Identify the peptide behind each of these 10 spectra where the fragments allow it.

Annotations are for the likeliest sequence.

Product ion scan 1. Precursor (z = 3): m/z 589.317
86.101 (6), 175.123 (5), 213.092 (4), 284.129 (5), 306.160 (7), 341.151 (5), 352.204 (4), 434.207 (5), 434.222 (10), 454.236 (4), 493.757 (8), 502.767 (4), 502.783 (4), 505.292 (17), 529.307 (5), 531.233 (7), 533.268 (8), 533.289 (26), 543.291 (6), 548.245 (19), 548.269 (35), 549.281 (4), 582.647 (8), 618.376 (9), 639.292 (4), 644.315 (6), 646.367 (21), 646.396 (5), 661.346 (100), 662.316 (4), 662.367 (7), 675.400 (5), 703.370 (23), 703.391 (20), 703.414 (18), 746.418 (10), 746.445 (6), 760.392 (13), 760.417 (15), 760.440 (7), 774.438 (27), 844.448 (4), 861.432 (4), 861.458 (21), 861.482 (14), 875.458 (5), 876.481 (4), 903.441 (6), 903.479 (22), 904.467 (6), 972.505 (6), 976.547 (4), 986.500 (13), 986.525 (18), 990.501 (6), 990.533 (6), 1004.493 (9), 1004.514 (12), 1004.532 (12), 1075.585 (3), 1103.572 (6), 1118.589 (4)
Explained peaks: 533.289 y(5); 646.367 y(6) +L; 774.438 y(7) +Q; 861.458 y(8) +S; 703.414 b(6); 844.448 y(8)-NH3
Hits: {"KARTVFSDSQLSGLEK": "fair"}
Precursor neutral mass: 1764.929 Da

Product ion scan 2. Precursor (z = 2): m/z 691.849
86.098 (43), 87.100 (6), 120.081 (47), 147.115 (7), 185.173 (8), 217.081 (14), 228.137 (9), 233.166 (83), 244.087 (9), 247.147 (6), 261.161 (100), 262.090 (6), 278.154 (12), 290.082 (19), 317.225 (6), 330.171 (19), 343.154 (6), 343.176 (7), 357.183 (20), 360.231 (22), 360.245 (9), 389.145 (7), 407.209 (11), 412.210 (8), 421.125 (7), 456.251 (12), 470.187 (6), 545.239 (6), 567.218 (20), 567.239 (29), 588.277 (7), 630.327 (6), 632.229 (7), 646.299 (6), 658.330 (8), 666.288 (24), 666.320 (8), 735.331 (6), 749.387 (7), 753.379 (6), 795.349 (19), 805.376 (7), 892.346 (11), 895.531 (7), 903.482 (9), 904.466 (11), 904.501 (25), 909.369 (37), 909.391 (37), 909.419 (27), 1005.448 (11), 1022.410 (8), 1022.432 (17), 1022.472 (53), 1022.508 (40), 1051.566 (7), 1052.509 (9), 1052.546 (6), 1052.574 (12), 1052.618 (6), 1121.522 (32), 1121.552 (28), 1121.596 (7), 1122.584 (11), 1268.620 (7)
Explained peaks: 147.115 y(1) +K; 278.154 y(2) +M; 567.218 y(4) +C(+57.02)E; 666.288 y(5) +V; 795.349 y(6) +E; 909.391 y(7) +N; 1022.472 y(8) +I; 1121.522 y(9) +V; 1268.620 y(10) +F; 261.161 b(2) +LF; 360.231 b(3) +V; 892.346 y(7)-NH3; 1005.448 y(8)-NH3; 233.166 a(2); 228.137 int(IN); 247.147 int(FV); 290.082 int(C(+57.02)E); 421.125 int(C(+57.02)EM); 456.251 int(VINE); 86.098 imm. L/I; 120.081 imm. F
Hits: {"LFVINEVC(+57.02)EMK at M+1": "good"}
Modifications: carbamidomethylation on C8 | Calculated mass: 1380.6781 Da | Precursor neutral mass: 1381.683 Da (M+1 peak)

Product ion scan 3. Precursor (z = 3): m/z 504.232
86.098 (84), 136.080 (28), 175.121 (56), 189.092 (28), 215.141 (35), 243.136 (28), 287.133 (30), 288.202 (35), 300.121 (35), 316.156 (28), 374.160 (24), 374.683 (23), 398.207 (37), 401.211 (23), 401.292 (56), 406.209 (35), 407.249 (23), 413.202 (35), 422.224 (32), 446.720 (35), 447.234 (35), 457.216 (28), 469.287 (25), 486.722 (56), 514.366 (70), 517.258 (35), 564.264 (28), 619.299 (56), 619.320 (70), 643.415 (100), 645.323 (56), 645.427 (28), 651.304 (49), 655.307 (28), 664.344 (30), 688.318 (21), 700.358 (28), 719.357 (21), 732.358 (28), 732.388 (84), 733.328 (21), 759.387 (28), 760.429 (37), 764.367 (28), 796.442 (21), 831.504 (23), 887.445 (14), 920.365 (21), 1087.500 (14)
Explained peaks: nothing assigned
Hits: not identified
Precursor neutral mass: 1509.674 Da

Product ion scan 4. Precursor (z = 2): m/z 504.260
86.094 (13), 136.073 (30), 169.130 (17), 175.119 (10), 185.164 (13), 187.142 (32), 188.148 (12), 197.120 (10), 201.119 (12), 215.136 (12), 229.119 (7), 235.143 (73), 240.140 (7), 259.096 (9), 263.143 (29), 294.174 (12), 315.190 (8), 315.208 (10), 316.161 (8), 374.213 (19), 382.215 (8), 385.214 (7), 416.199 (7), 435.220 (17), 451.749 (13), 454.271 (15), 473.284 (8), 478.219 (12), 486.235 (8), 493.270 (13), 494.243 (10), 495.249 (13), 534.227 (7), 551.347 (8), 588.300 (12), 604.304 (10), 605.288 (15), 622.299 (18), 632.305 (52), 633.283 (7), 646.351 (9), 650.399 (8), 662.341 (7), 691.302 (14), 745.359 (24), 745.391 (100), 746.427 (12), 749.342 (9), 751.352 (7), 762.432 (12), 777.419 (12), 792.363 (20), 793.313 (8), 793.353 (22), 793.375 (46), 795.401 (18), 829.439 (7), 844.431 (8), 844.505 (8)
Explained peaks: 175.119 y(1) +R; 374.213 y(3) +AQ; 632.305 y(5) +EE; 745.391 y(6) +L; 263.143 b(2) +YV; 486.235 y(4)-NH3; 235.143 a(2); 495.249 precursor-H2O^2; 86.094 imm. L/I; 136.073 imm. Y
Hits: {"YVLEEAQR": "tentative"}
Precursor neutral mass: 1006.505 Da

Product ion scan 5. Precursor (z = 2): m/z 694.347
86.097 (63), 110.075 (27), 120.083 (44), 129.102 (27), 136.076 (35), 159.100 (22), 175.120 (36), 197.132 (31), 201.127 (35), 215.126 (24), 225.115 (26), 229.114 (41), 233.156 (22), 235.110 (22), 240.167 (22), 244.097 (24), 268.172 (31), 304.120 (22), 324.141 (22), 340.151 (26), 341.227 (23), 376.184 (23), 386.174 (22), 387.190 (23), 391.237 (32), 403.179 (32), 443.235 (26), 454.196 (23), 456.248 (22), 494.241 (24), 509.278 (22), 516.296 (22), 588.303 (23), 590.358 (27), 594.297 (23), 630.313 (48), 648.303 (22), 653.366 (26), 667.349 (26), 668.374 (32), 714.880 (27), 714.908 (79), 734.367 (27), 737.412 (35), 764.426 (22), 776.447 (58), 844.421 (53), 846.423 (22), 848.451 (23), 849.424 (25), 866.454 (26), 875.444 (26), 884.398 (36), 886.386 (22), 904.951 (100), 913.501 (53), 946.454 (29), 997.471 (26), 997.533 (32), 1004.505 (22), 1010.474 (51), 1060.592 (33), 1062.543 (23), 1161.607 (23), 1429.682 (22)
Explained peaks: nothing assigned
Hits: none found
Precursor neutral mass: 1386.679 Da

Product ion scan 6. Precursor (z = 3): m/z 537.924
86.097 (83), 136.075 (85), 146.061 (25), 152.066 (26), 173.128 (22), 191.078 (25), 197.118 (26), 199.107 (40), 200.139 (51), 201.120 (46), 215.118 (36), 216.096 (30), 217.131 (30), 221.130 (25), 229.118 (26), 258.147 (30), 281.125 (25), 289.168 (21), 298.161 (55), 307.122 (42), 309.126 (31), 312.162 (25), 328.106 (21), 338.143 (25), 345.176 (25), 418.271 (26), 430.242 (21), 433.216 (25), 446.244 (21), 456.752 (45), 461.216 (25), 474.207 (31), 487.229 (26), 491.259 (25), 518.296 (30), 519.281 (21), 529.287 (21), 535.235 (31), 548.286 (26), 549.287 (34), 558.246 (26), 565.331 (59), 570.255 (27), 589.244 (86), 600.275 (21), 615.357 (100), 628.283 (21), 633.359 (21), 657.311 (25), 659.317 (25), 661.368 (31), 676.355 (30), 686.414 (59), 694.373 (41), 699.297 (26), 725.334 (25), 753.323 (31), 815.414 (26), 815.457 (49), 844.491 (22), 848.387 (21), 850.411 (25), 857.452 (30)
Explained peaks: nothing assigned
Hits: no reliable match
Precursor neutral mass: 1610.750 Da

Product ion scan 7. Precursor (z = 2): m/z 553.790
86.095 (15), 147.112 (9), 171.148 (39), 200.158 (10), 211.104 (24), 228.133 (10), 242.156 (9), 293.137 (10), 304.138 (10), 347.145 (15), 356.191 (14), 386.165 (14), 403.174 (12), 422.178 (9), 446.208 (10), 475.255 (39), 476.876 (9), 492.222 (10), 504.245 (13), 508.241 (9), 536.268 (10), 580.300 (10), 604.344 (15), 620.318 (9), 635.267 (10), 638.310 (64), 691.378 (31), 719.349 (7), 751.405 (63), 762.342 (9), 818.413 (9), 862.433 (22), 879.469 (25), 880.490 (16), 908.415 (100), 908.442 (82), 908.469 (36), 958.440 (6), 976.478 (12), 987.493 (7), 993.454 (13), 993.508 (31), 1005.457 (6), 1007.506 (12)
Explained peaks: 147.112 y(1) +K; 475.255 y(4) +EQA; 638.310 y(5) +Y; 751.405 y(6) +L; 879.469 y(7) +Q; 993.508 y(8) +N; 228.133 b(2) +IN; 356.191 b(3) +Q; 862.433 y(7)-NH3; 976.478 y(8)-NH3; 211.104 b(2)-NH3; 86.095 imm. L/I
Hits: {"INQLYEQAK": "fair", "LNQLENTFK": "speculative"}
More than one sequence is compatible with the scan.
Precursor neutral mass: 1105.565 Da

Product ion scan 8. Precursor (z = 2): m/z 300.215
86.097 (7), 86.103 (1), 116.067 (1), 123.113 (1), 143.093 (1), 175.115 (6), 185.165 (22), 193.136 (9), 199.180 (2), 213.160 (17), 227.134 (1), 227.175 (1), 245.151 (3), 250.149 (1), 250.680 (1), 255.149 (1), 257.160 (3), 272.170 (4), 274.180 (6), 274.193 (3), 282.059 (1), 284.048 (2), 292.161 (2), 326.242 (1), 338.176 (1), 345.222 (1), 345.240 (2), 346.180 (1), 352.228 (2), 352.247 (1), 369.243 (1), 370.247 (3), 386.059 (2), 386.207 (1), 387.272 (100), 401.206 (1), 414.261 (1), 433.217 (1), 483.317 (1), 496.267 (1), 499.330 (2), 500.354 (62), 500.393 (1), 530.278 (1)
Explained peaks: nothing assigned
Hits: not identified
Precursor neutral mass: 598.415 Da

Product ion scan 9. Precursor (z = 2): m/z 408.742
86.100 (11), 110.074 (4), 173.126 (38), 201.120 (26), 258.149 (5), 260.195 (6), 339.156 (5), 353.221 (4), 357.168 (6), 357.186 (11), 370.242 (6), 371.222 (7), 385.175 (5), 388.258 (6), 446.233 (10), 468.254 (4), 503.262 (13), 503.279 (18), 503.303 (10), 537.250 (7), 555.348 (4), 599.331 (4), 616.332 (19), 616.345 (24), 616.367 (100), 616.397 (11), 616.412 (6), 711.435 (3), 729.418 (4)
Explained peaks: 260.195 y(2) +LK; 388.258 y(3) +Q; 503.279 y(4) +D; 616.367 y(5) +L; 201.120 b(2) +SL; 370.242 y(3)-H2O; 371.222 y(3)-NH3; 599.331 y(5)-NH3; 711.435 y(6)-H2O; 173.126 a(2)
Hits: {"SLLDQLK": "fair"}
Precursor neutral mass: 815.469 Da

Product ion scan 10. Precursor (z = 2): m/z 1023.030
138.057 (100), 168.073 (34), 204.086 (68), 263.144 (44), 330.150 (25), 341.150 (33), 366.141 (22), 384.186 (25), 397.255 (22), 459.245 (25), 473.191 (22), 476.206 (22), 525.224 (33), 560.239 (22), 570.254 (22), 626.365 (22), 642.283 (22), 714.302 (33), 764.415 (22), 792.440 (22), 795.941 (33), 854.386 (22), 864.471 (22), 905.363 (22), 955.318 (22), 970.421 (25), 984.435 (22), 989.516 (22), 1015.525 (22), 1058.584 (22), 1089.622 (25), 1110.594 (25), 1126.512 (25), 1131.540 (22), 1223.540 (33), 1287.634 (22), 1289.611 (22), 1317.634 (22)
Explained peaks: nothing assigned
Hits: unidentified
Precursor neutral mass: 2044.045 Da

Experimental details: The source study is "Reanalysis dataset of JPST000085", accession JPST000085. Sample: Homo sapiens. Peptides were generated by digestion with trypsin. Mass spectrometer: TripleTOF 5600.